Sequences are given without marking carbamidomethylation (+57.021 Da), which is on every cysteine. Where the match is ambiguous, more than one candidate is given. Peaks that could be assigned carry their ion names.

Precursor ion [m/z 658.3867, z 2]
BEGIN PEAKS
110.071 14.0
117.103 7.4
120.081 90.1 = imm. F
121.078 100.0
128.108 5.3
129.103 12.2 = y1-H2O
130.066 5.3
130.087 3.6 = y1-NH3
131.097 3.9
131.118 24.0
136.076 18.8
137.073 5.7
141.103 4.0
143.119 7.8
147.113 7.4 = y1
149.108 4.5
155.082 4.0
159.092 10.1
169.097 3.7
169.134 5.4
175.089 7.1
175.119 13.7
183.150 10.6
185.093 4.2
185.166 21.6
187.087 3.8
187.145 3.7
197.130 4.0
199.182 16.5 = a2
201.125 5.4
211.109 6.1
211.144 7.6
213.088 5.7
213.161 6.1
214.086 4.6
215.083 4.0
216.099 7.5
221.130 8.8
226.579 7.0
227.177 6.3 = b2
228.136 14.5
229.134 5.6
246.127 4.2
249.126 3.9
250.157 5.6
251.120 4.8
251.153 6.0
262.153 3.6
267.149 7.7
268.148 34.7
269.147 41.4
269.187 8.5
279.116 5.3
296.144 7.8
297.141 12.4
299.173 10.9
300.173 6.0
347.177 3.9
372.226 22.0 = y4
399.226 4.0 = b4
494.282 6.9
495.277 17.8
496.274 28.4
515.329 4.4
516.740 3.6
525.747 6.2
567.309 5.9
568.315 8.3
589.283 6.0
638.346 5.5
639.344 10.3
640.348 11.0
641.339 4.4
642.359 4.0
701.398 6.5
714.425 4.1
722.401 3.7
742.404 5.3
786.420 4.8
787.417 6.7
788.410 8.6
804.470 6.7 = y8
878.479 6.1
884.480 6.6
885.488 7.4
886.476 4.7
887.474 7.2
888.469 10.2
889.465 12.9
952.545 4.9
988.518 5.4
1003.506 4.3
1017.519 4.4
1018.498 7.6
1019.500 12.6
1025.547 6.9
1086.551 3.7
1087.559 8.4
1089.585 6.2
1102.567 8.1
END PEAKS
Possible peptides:
1. ILDGISFVVPAGK | 90%
Elemental formula: C62H102N14O17 | Bond coverage: 5 of 12 | Observed mass: 1314.759 Da | Stretches of unproven order: D3-G4, S6-V9, P10-G12

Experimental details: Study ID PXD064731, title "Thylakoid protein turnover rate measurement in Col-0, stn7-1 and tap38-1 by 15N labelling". The sample analysed here came from Arabidopsis thaliana. Digested with trypsin. Which instrument and fragmentation? Orbitrap Exploris 240 and HCD.